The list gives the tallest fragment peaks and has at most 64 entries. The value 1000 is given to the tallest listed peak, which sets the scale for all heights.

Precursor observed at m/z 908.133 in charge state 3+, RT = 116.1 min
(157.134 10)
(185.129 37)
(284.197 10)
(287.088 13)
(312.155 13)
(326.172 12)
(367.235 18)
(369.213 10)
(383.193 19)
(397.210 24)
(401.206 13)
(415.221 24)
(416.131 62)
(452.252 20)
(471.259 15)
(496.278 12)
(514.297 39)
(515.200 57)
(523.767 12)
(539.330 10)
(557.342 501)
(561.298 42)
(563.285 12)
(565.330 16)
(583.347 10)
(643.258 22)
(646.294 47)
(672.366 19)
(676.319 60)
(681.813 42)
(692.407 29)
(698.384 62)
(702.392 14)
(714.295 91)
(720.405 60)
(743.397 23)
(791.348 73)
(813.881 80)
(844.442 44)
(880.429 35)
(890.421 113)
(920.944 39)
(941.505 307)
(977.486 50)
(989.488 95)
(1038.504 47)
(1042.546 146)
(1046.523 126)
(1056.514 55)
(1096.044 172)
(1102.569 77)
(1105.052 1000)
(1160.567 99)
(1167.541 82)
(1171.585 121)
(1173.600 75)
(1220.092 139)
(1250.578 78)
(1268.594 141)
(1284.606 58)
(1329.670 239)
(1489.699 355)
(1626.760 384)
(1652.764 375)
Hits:
- IAVTEPGTLTLHC(cam)GTETPTADPTLAR (confidence 99%)
Modifications: carbamidomethylation on C13 | Calculated mass: 2721.3643 Da | Cleavages seen: 16 of 25 | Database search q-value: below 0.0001 | Observed mass: 2721.377 Da | Residues the ladder does not order: I1-A2, T4-E5, G7-T8, T10-L11, G14-T15, P22-R26
Peak labels:
(157.134 10) a2
(185.129 37) b2
(284.197 10) b3
(287.088 13) ?
(312.155 13) ?
(326.172 12) ?
(367.235 18) b4-H2O
(369.213 10) internal-PGTL
(383.193 19) ?
(397.210 24) ?
(401.206 13) internal-AVTE
(415.221 24) ?
(416.131 62) ?
(452.252 20) ?
(471.259 15) y9++
(496.278 12) b5-H2O
(514.297 39) b5
(515.200 57) ?
(523.767 12) ?
(539.330 10) y5-H2O
(557.342 501) y5
(561.298 42) ?
(563.285 12) ?
(565.330 16) ?
(583.347 10) internal-PGTLTL
(643.258 22) ?
(646.294 47) ?
(672.366 19) y6
(676.319 60) ?
(681.813 42) ?
(692.407 29) ?
(698.384 62) ?
(702.392 14) ?
(714.295 91) ?
(720.405 60) ?
(743.397 23) y7
(791.348 73) ?
(813.881 80) y15++
(844.442 44) y8
(880.429 35) ?
(890.421 113) ?
(920.944 39) y17++
(941.505 307) y9
(977.486 50) y18++
(989.488 95) ?
(1038.504 47) ?
(1042.546 146) y10
(1046.523 126) ?
(1056.514 55) y20++
(1096.044 172) y21-H2O++
(1102.569 77) ?
(1105.052 1000) y21++
(1160.567 99) y22-H2O++
(1167.541 82) ?
(1171.585 121) y11
(1173.600 75) ?
(1220.092 139) y23++
(1250.578 78) ?
(1268.594 141) ?
(1284.606 58) ?
(1329.670 239) y13
(1489.699 355) y14
(1626.760 384) y15
(1652.764 375) ?

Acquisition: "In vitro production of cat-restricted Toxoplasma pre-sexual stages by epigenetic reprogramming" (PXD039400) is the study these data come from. Species in the dataset: Homo sapiens and Toxoplasma gondii RH. Conditions of this sample: strain: RH AP2XII-1 mAID / AP2XI-2 mAID; material: infected human foreskin fibroblast cells; genotype: AP2XII-1 and AP2XI-2 conditional double knockdown (auxin-inducible degron); treatment: indole-3-acetic acid (AP2 depletion); time: 48 h; medium: DMEM with 10% fetal bovine serum. The sample was digested using trypsin. Recorded on Q Exactive HF.